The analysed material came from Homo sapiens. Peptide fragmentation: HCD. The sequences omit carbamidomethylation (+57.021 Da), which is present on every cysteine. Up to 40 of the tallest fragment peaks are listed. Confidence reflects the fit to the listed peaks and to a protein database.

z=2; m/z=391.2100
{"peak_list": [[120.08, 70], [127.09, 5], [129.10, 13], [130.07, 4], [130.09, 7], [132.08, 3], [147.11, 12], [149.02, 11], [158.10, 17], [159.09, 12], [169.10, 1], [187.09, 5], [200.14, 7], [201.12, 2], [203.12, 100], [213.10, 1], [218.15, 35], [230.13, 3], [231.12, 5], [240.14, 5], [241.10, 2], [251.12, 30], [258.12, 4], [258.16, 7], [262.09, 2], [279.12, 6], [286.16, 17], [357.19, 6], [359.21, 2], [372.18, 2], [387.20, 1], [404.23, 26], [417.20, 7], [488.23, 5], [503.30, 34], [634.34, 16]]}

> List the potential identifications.
FMVWAK
P(correct): 99%

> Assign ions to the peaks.
* 120.08 = Imm-F
* 129.10 = y_1-H2O
* 130.09 = y_1-NH3
* 147.11 = y_1
* 159.09 = Imm-W
* 200.14 = y_2-H2O
* 201.12 = y_2-NH3
* 218.15 = y_2
* 230.13 = int WA-CO
* 231.12 = int MV
* 251.12 = a_2
* 258.12 = int WA
* 258.16 = int VW-CO
* 279.12 = b_2
* 286.16 = int VW
* 357.19 = int VWA
* 387.20 = y_3-NH3
* 404.23 = y_3
* 417.20 = int MVW
* 488.23 = int MVWA
* 503.30 = y_4
* 634.34 = y_5

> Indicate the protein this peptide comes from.
Transcription factor SOX-13 (SOX13, Q9UN79), residues 431 to 436 (shared; other genes: 5).